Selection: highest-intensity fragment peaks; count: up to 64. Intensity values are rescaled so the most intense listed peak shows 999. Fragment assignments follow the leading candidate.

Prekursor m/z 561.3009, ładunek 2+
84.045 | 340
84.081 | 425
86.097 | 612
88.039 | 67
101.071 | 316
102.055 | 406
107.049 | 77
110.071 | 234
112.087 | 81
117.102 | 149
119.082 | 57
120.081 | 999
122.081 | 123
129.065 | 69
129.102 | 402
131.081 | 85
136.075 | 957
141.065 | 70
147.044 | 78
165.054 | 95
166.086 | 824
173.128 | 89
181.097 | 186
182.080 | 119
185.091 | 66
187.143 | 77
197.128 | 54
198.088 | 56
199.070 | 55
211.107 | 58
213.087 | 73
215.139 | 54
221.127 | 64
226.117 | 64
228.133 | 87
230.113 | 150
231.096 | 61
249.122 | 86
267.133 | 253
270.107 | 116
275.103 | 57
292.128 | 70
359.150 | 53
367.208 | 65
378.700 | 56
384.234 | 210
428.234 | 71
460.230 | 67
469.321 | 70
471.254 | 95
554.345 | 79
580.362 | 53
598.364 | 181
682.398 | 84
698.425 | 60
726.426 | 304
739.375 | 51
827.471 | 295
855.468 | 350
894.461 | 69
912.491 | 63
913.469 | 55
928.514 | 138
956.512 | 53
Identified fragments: 166.086 [y1 +F]; 267.133 [y2 +T]; 894.461 [y7]; 228.133 [b2 +VQ]; 384.234 [b3 +R]; 598.364 [b5 +IT]; 726.426 [b6 +Q]; 855.468 [b7 +E]; 428.234 [b7^2]; 956.512 [b8 +T]; 249.122 [y2-H2O]; 211.107 [b2-NH3]; 367.208 [b3-NH3]; 698.425 [a6]; 827.471 [a7]; 928.514 [a8]; 84.045 [immonium E-H2O]; 86.097 [immonium L/I]; 101.071 [immonium Q]; 102.055 [immonium E]; 112.087 [immonium R-NH3]; 120.081 [immonium F]
First choice: VQRITQETF, 99%
PTMs: none
Precursor error: -0.4 ppm
Intensity explained: 54%
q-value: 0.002
Protein's organism: Homo sapiens
Measured neutral mass: 1120.587 Da

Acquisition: Organism of origin: Homo sapiens. Experimental condition: material: kidney tumour tissue; clinical group: renal cell carcinoma; extract: HLA class I immunopeptides (W6/32 immunoprecipitation); fraction: 1. No digest: the peptides were measured without adding a protease. Instrument for these spectra: Q Exactive HF.